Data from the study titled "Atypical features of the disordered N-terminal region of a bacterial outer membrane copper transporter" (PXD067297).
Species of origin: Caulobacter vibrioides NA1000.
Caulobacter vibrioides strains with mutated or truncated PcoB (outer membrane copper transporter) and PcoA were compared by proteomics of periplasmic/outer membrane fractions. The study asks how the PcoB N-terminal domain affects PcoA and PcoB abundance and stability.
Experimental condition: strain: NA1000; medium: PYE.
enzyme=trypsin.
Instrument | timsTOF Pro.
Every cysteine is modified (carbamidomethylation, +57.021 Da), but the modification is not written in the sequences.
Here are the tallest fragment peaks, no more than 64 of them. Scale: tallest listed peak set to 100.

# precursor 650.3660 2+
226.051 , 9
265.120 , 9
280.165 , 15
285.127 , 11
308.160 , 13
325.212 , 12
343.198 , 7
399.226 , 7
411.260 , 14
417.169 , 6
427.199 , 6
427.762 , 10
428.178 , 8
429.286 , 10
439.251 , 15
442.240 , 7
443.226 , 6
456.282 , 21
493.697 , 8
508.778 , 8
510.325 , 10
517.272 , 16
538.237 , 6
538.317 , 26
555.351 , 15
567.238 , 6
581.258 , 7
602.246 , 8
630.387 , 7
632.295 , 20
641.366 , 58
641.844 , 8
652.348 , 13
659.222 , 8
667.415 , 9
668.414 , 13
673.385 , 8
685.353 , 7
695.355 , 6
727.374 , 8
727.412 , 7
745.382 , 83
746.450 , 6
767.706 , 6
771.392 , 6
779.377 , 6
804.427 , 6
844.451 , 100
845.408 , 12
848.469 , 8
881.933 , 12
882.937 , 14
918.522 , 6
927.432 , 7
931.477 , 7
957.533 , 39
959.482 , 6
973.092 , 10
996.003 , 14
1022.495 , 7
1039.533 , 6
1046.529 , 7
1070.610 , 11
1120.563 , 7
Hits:
1. QTLLVIDGGEVR | near certain
Modified residues: none
Molecular formula: C56H98N16O19
Precursor mass error: -1.5 ppm
Matched intensity: 52%
Protein: DNA (cytosine-5-)-methyltransferase (CCNA_03741, A0A0H3CFS9)
Taxon: Caulobacter vibrioides
Stretches of unproven order: Q1-T2, G8-R12
Explained peaks:
y5	517.272
y6 +D	632.295
y7 +I	745.382
y8 +V	844.451
y9 +L	957.533
y10 +L	1070.610
b3 +QTL	343.198
b4 +L	456.282
b5 +V	555.351
y4-H2O	442.240
y4-NH3	443.226
y7-H2O	727.374
b4-NH3	439.251
b5-NH3	538.317
precursor-H2O++	641.366
precursor-NH3++	641.844